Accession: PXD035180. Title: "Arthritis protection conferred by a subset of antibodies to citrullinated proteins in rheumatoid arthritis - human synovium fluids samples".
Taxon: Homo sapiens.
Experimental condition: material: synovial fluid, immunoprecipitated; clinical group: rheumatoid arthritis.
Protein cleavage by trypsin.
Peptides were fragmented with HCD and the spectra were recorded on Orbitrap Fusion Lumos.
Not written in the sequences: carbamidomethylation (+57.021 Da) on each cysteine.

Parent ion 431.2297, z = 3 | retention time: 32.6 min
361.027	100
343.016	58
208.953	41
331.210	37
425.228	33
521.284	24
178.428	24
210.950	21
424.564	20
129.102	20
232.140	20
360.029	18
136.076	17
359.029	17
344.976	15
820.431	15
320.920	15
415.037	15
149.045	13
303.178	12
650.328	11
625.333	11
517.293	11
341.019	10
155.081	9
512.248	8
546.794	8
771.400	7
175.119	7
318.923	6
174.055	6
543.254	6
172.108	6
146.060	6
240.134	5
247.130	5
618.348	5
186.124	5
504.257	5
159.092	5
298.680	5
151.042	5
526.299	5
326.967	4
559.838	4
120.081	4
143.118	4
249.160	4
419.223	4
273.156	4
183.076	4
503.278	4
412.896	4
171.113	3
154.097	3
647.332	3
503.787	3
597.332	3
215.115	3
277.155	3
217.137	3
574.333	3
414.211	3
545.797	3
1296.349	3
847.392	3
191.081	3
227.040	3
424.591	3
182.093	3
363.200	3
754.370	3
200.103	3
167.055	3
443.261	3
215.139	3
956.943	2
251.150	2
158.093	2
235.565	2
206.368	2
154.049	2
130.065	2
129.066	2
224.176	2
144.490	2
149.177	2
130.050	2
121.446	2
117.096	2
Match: QASGKGLEW[Trp->Kynurenin]VGR (good)
Modifications: oxidation to kynurenine on W9 | Theoretical neutral mass: 1290.6680 Da | Precursor mass error: -0.6 ppm | Matched intensity: 27% | Protein: Immunoglobulin heavy variable 3-73 (IGHV3-73, A0A0B4J1V6) | Position in protein: 58-69 | Taxon: Homo sapiens | Measured neutral mass: 1290.667 Da
Fragment annotation: y1-NH3 (158.093); imm W (159.092); a2 (172.108); y1 (175.119); b2-H2O (182.093); b2-NH3 (183.076); b2 (200.103); y2-NH3 (215.115); y2 (232.140); int SGK (273.156); y3 (331.210); precursor-H2O+++ (425.228); y9++ (503.278); y4-NH3 (504.257); b6-NH3 (512.248); y4 (521.284); y10++ (546.794); b7-NH3 (625.333); y5 (650.328); b8-NH3 (754.370); b8 (771.400); y7 (820.431)